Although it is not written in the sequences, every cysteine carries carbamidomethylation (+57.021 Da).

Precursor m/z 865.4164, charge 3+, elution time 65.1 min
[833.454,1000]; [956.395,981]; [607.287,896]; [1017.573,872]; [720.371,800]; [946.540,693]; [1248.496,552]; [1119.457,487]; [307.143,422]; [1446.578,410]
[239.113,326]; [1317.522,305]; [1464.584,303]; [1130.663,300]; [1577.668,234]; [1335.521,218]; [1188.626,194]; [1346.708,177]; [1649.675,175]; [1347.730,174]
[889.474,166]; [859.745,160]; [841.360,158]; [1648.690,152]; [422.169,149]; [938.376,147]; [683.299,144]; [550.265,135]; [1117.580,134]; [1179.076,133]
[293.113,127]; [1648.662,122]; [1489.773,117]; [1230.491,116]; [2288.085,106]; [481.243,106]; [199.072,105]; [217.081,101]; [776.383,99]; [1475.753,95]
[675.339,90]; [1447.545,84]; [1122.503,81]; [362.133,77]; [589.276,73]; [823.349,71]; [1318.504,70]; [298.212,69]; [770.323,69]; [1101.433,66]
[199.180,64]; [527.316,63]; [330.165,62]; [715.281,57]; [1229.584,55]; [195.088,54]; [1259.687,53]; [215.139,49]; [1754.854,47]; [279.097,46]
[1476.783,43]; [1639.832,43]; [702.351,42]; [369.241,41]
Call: HTIESDSADYESELAIIIGKDCK
How sure: almost certain
Modifications: only the fixed ones
Calculated mass: 2593.2218 Da
Error: +2.2 ppm
Bonds covered: 18 of 22
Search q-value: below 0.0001
From protein: Fumarylacetoacetase-like C-terminal domain-containing protein (SMACR_01852, A0A8S9A0D3)
Organism: Sordaria macrospora
Order taken from the database: H1-T2, I3-E4, S5-D6, C22-K23
Peak annotations:
m/z 307.143: y2
m/z 422.169: y3
m/z 550.265: y4
m/z 607.287: y5
m/z 720.371: y6
m/z 833.454: y7
m/z 946.540: y8
m/z 1017.573: y9
m/z 1130.663: y10
m/z 1259.687: y11
m/z 1475.753: y13
m/z 239.113: b2
m/z 481.243: b4
m/z 683.299: b6
m/z 770.323: b7
m/z 841.360: b8
m/z 956.395: b9
m/z 1119.457: b10
m/z 1248.496: b11
m/z 1335.521: b12
m/z 1464.584: b13
m/z 1577.668: b14
m/z 1648.690: b15
m/z 2288.085: b21
m/z 589.276: y5-H2O
m/z 702.351: y6-H2O
m/z 823.349: b8-H2O
m/z 938.376: b9-H2O
m/z 1101.433: b10-H2O
m/z 1230.491: b11-H2O
m/z 1317.522: b12-H2O
m/z 1446.578: b13-H2O
m/z 859.745: parent-NH3(3+)
m/z 199.072: int ES-H2O
m/z 215.139: int TI
m/z 217.081: int ES
m/z 279.097: int DY
m/z 293.113: int YE
m/z 298.212: int LAI
m/z 330.165: int IES
Apparently also in the isolation window: QITSIADIITPQSTSR (2+, m/z 865.97): y6 675.339, y7 776.383, y8 889.474, y10 1117.580, y11 1188.626

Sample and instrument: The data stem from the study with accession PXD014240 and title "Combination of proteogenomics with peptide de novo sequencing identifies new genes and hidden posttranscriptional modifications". Sample species: Sordaria macrospora. Sample details: strain: R19027 (wild type); genotype: wild type; genome: PRJNA391581; material: mycelium; time: 7 days; medium: BMM liquid medium; method: trypsin digestion, pH 8. The digestion used trypsin.